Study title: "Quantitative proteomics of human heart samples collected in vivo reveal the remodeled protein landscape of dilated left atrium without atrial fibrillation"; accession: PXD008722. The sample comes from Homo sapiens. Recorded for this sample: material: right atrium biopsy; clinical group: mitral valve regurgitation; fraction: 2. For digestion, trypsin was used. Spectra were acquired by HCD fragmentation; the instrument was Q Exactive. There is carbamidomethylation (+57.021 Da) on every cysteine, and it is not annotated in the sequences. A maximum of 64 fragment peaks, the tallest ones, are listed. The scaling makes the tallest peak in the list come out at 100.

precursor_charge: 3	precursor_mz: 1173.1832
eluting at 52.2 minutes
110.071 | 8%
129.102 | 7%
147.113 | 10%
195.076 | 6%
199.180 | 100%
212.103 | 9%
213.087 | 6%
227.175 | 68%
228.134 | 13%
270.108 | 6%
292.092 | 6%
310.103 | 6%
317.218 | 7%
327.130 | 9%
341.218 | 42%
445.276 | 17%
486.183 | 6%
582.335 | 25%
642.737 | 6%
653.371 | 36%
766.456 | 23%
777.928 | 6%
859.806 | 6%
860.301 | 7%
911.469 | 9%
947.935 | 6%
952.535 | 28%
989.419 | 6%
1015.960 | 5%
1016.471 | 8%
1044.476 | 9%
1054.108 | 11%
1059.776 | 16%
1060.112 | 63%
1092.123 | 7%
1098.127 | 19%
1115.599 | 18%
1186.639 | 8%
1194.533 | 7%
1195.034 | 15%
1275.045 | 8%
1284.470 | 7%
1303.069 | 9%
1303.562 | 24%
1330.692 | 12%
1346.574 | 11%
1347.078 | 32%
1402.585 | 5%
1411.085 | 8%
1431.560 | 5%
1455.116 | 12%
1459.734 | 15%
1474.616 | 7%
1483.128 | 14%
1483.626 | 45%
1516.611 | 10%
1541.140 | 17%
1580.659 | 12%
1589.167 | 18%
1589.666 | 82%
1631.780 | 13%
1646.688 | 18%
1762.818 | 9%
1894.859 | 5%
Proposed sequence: LINPDGSESGCGGWGHMMGDEGSAYWIAHQAVK
Confidence in the match: 0.99
Modifications: only the fixed ones
Elemental formula: C151H221N43O49S3
Calculated mass: 3516.5285 Da
Matched intensity: 69%
Bonds covered: 22 of 32
Neutral mass: 3516.528 Da
Residues the ladder does not order: P4-D5, G6-S7, G10-C11, G12-W14, H16-M17, G19-D20, G22-S23, A31-V32
Explained peaks:
110.071: immonium H
129.102: y1-H2O
147.113: y1
199.180: a2
212.103: int NP
213.087: int PD
227.175: b2
228.134: int IN
270.108: int PDG
317.218: y3
327.130: int NPD
341.218: b3
445.276: y4
486.183: int PDGSE
582.335: y5
653.371: y6
766.456: y7
952.535: y8
1015.960: y18++
1044.476: y19++
1059.776: y30+++
1115.599: y9
1186.639: y10
1194.533: y22++
1195.034: y22++ isotope
1303.069: y24++
1303.562: y24++ isotope
1330.692: y12
1346.574: y25++
1347.078: y25++ isotope
1402.585: y26-NH3++
1411.085: y26++
1459.734: y13
1474.616: y28-NH3++
1483.128: y28++
1483.626: y28++ isotope
1580.659: y30-NH3++
1589.167: y30++
1631.780: y15
1762.818: y16